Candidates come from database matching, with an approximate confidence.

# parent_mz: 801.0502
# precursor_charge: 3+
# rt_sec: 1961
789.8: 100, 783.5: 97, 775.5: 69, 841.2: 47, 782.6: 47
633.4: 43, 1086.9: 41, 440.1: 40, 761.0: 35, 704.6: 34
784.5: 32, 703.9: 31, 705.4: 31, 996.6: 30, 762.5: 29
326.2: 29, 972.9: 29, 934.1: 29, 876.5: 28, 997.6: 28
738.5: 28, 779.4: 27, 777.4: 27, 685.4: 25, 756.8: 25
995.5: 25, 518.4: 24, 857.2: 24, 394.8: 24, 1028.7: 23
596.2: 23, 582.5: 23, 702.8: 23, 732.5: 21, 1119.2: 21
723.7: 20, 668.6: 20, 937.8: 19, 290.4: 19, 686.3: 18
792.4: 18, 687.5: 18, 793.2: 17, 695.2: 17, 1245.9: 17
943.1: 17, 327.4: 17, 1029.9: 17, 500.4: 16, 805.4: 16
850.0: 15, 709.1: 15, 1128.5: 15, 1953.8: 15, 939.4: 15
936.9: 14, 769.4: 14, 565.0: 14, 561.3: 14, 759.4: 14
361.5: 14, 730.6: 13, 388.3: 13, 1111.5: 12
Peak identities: 326.2 -> b3-NH3, 388.3 -> y8++, 500.4 -> y5-H2O, 518.4 -> y5, 633.4 -> y6, 685.4 -> b6-H2O, 695.2 -> b12-H2O++, 703.9 -> b12++, 704.6 -> y7, 732.5 -> b13++, 775.5 -> y8, 936.9 -> y17++, 972.9 -> y18++, 995.5 -> y10, 1086.9 -> y20++, 1119.2 -> b21-H2O++, 1245.9 -> y12
Peptide candidates:
* QTLDAC(pam)KPEVSYGYAADGNSIK (90%)
Mods: propionamide on C6 | Elemental formula: C103H161N27O37S | Precursor error: +0.8 ppm | Intensity explained: 28% | Bonds covered: 10 of 21 | Residues whose order the peaks leave open: Q1-T2, L3-D4, C6-V10, S11-Y12, G18-K22

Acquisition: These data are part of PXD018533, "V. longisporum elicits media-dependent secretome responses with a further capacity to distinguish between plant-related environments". Taxon: Verticillium longisporum. Sample conditions: strain: Vl43; material: culture supernatant (exoproteome); medium: simulated xylem medium; time: 4 days in test medium after 4 days pre-culture. Digestion: trypsin. The spectra come from LTQ Orbitrap Velos, and fragmentation was by CID. MS2 resolution: low (0.5 m/z tolerance).